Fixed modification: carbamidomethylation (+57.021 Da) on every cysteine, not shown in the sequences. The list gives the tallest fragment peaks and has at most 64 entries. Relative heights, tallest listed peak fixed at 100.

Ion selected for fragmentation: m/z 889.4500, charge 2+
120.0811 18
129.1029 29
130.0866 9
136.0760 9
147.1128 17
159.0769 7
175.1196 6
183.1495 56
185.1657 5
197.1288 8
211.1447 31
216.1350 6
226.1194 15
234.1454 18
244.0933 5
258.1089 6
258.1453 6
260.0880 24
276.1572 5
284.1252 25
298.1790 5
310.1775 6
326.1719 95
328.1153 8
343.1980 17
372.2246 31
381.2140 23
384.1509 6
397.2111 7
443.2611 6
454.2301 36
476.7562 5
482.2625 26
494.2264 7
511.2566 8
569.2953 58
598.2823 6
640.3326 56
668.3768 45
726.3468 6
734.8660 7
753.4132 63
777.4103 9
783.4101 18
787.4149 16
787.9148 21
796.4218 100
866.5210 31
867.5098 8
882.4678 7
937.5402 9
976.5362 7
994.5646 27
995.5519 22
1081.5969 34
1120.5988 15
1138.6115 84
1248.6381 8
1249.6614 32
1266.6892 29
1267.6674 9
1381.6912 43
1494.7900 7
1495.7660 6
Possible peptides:
1. DAPLDQGSGAILASTFSK - 90%
Modified residues: none
Precursor mass error: -2.2 ppm
Protein: tRNA (guanine-N(7)-)-methyltransferase non-catalytic subunit WDR4 (WDR4, P57081)
Protein's organism: Homo sapiens
Stretches of unproven order: D1-A2, A10-I11
Peak identities:
120.0811 18 immonium F
129.1029 29 y1-H2O
130.0866 9 y1-NH3
136.0760 9 none
147.1128 17 y1
159.0769 7 a2
175.1196 6 none
183.1495 56 int. PL-CO
185.1657 5 none
197.1288 8 none
211.1447 31 int. PL
216.1350 6 y2-H2O
226.1194 15 none
234.1454 18 y2
244.0933 5 int. DQ
258.1089 6 none
258.1453 6 none
260.0880 24 none
276.1572 5 none
284.1252 25 b3
298.1790 5 none
310.1775 6 none
326.1719 95 int. PLD
328.1153 8 none
343.1980 17 none
372.2246 31 none
381.2140 23 y3
384.1509 6 none
397.2111 7 b4
443.2611 6 none
454.2301 36 int. PLDQ
476.7562 5 none
482.2625 26 y4
494.2264 7 b5-H2O
511.2566 8 int. PLDQG
569.2953 58 y5
598.2823 6 int. PLDQGS
640.3326 56 y6
668.3768 45 none
726.3468 6 none
734.8660 7 none
753.4132 63 y7
777.4103 9 none
783.4101 18 none
787.4149 16 y16-H2O²⁺
787.9148 21 y16-NH3²⁺
796.4218 100 y16²⁺
866.5210 31 none
867.5098 8 none
882.4678 7 none
937.5402 9 y9
976.5362 7 y10-H2O
994.5646 27 y10
995.5519 22 none
1081.5969 34 y11
1120.5988 15 y12-H2O
1138.6115 84 y12
1248.6381 8 none
1249.6614 32 y13-NH3
1266.6892 29 y13
1267.6674 9 none
1381.6912 43 y14
1494.7900 7 y15
1495.7660 6 none

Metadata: Sample origin: Homo sapiens. Fragmented using HCD.